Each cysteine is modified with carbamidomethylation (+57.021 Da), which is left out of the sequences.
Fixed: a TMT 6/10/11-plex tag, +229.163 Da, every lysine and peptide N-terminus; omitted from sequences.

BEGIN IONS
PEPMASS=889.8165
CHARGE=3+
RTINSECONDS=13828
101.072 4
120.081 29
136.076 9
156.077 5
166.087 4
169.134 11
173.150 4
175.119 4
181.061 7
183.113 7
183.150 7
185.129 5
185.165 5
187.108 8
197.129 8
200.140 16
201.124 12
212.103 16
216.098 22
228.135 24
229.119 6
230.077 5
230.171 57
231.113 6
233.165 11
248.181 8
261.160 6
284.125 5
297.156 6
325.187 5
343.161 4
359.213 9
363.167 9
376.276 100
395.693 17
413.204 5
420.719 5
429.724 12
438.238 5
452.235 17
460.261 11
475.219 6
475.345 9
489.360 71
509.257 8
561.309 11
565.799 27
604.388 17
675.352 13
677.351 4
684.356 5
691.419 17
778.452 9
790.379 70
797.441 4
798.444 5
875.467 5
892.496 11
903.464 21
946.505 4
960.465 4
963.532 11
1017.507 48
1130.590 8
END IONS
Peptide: ETTNDINIVSQFLANSSDLK (99%)
Modified residues: only the fixed ones | Mass error: +4.0 ppm | Explained intensity: 73% | Bonds covered: 15 of 19 | Protein match: ATP synthase subunit delta, chloroplastic (atpD, Q4G398) | Stretches of unproven order: V9-L13
Explained peaks: 376.276 [y1] | 489.360 [y2] | 604.388 [y3] | 691.419 [y4] | 778.452 [y5] | 892.496 [y6] | 963.532 [y7] | 359.213 [b1] | 460.261 [b2] | 561.309 [b3] | 675.352 [b4] | 790.379 [b5] | 903.464 [b6] | 1017.507 [b7] | 1130.590 [b8] | 875.467 [y6-17] | 438.238 [y6-17^2] | 946.505 [y7-17] | 185.129 [internal LA] | 187.108 [internal VS] | 200.140 [internal IN-28] | 201.124 [internal DI-28] | 216.098 [internal TN] | 228.135 [internal IN] | 229.119 [internal DI] | 230.077 [internal ND] | 233.165 [internal FL-28] | 261.160 [internal FL] | 343.161 [internal NDI] | 363.167 [internal SQF] | 101.072 [immonium Q] | 120.081 [immonium F] | 230.171 [cleaved tag]

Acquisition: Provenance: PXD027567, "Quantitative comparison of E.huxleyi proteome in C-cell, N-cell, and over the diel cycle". The biological source of the sample is Emiliania huxleyi. The proteins underwent trypsin digestion. How were the spectra acquired? On Q Exactive HF, using HCD.